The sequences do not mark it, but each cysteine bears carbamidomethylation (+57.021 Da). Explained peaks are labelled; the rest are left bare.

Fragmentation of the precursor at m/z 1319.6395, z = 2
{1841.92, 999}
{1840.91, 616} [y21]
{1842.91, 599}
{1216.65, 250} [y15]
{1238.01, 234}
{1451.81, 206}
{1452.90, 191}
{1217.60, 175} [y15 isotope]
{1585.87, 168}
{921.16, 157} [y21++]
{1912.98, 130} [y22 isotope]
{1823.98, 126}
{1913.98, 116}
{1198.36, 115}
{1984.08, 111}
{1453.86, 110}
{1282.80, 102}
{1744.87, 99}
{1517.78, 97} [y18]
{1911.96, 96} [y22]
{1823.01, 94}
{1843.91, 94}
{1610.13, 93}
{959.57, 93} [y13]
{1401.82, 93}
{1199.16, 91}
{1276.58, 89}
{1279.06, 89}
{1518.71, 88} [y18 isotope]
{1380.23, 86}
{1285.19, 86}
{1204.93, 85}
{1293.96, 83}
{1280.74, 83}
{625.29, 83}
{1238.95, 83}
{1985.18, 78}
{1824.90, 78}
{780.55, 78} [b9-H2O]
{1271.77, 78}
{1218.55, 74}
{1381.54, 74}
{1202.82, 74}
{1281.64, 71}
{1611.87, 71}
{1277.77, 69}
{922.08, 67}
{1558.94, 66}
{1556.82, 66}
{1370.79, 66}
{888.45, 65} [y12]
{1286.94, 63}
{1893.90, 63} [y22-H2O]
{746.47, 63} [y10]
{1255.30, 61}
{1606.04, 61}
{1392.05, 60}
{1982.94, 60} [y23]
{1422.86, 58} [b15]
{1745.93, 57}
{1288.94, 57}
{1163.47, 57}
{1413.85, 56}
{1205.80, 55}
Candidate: LGLVSSVAAPPEGEDEKAAAGGGGGGGDGR, probability 90%
Monoisotopic mass: 2637.2631 Da | Backbone bonds with an ion: 8 of 29 | Protein match: Uncharacterized protein (CHLRE_10g463150v5, A0A2K3DC00) | Location: 260-289 | Residues the ladder does not order: L1-V7, P10-E12, G13-D15, E16-K17, G21-R30

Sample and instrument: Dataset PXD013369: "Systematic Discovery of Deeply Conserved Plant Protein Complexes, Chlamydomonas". This sample is of Chlamydomonas reinhardtii origin. Recorded for this sample: run type: fraction series; strain: UTEX 2337 (cell wall-less); material: whole cells; extract: nuclear extract (CelLytic PN kit); method: size exclusion fractionation (BioSep-SEC-s4000), Orbitrap Fusion; fraction: 27. The digestion used trypsin. Fragment m/z values are accurate only to about 0.5.